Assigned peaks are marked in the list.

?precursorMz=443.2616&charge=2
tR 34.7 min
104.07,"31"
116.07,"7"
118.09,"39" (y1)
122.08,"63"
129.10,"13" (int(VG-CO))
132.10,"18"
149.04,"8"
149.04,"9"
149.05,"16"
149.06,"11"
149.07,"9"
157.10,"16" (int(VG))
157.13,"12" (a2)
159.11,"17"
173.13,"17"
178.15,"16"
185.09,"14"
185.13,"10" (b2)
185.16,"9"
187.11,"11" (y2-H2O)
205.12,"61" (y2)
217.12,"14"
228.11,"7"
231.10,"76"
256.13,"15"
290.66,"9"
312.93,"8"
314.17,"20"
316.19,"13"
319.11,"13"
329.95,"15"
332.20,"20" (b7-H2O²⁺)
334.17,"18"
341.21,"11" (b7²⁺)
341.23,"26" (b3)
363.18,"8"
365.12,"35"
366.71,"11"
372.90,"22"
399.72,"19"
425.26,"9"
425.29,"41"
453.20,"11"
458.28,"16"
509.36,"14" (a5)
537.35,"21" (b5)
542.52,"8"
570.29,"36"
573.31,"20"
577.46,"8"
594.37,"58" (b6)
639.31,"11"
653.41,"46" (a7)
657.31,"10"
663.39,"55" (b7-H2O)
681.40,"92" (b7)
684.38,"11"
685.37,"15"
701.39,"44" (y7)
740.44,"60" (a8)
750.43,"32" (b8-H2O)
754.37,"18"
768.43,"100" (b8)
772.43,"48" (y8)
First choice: IARPVGSSV, probability 99%
Calculated mass: 884.5080 Da | Error: +0.8 ppm | Matched intensity: 51% | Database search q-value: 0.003 | Protein's organism: Homo sapiens

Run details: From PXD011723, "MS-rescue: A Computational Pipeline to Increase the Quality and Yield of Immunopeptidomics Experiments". Source organism: Homo sapiens. Conditions of this sample: strain: Jurkat; material: cells; health: T-cell acute lymphoblastic leukemia; treatment: lysis with Triton X-100; dose: 0.113% (w/v); detergent concentration: high relative to critical micelle concentration; extract: HLA class I immunoprecipitation (W6/32); fraction: pooled even fractions. Note that the peptides were measured with no protease digestion. The instrument was Orbitrap Fusion Lumos.